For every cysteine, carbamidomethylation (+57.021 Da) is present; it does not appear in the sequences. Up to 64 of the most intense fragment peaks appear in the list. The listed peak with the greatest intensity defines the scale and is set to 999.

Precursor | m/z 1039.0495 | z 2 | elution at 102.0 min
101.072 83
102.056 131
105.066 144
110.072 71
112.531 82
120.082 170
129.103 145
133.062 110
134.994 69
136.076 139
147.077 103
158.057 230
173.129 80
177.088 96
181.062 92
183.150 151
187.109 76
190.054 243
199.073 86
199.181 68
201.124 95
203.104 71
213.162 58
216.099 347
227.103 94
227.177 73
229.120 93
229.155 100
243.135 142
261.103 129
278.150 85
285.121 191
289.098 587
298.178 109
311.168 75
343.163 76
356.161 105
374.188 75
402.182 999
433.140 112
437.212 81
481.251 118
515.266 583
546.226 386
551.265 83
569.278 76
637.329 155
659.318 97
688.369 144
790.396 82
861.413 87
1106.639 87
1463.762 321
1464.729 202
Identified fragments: 402.182 -> b3; 289.098 -> b2; 515.266 -> b4; 1463.762 -> y14; 158.057 -> b1; 637.329 -> y6; 129.103 -> y1-H2O; 136.076 -> Imm-Y; 102.056 -> Imm-E; 261.103 -> a2; 187.109 -> y2-NH3; 374.188 -> a3
Putative peptide: [Carbamyl]-NMIIVPEMIGSVIGVYNGK [0.40]; or another sequence or form [0.60]
Precursor neutral mass: 2076.084 Da

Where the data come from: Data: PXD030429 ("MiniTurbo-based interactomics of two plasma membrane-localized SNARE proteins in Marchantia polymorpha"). Organism(s): Marchantia polymorpha. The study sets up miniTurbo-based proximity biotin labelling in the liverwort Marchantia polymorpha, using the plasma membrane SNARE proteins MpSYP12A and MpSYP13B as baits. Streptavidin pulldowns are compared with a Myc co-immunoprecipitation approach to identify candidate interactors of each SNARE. Streptavidin or Myc-Trap pulldown, on-bead trypsin digestion, stage-tip desalting; nanoLC C18 (EASY-nLC) coupled to Q Exactive (Plus), DDA Top10/Top15 HCD. Digestion: trypsin. The peptide ions were fragmented by HCD; the mass spectrometer was Q Exactive.